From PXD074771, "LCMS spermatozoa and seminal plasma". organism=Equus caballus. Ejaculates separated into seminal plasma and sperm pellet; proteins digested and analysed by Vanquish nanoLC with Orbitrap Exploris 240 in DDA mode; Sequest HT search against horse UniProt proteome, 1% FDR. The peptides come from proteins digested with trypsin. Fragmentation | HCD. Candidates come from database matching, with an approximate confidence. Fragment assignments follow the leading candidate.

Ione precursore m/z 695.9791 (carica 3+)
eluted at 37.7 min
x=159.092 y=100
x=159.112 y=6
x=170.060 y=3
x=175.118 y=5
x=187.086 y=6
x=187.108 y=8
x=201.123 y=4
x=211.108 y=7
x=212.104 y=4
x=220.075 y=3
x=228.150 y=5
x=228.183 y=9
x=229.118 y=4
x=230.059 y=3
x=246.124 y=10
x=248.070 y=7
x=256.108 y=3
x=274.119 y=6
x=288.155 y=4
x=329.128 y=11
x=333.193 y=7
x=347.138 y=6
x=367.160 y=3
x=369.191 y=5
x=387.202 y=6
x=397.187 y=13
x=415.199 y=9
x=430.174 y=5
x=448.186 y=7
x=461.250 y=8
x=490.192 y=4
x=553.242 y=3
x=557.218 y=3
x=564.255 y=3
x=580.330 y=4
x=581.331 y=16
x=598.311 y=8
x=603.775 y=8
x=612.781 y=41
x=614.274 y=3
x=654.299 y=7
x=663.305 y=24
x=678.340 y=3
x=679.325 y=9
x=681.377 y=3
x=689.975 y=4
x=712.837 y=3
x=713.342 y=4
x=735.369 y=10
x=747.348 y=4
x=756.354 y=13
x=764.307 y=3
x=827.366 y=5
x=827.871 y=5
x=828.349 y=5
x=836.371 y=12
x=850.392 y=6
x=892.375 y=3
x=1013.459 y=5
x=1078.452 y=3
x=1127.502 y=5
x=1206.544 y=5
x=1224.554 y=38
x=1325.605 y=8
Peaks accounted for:
mz,ion
333.19,y2 +WK
461.25,y4 +GA
598.31,y5 +H
735.37,y6 +H
850.39,y7 +D
1013.46,y8 +Y
1127.50,y9 +N
564.26,y9²⁺
1224.55,y10 +P
612.78,y10²⁺
1325.61,y11 +T
663.31,y11²⁺
712.84,y12²⁺ +V
756.35,y13²⁺ +S
836.37,y14²⁺ +C[+57.0215]
229.12,b2 +[+27.9949]-IS
415.20,b3 +W
1206.54,y10-H2O
603.78,y10-H2O²⁺
654.30,y11-H2O²⁺
747.35,y13-H2O²⁺
827.37,y14-H2O²⁺
211.11,b2-H2O
397.19,b3-H2O
557.22,b4-H2O
201.12,a2
387.20,a3
689.98,precursor-H2O³⁺
159.11,int. SV-CO
187.11,int. SV
212.10,int. PN
220.08,int. C[+57.0215]S-CO
230.06,int. C[+57.0215]S-H2O
246.12,int. SW-CO
248.07,int. C[+57.0215]S
256.11,int. SW-H2O
274.12,int. SW
288.16,int. SVT
329.13,int. C[+57.0215]SV-H2O
347.14,int. C[+57.0215]SV
448.19,int. C[+57.0215]SVT
490.19,int. PNYD
764.31,int. PNYDHH
159.09,imm(W)
713.34,y12²⁺ isotope
827.87,y14-H2O²⁺ isotope
Best match: [+27.9949]-ISWC[+57.0215]SVTPNYDHHGAWK
Probability correct: 85%
Not ruled out: IS[+27.9949]WC[+57.0215]SVTPNYDHHGAWK - 5%
Same sequence; the site is what is uncertain.
Theoretical neutral mass: 2084.9163 Da | Error: -0.4 ppm | Explained intensity: 83% | Cleavages seen: 13 of 16 | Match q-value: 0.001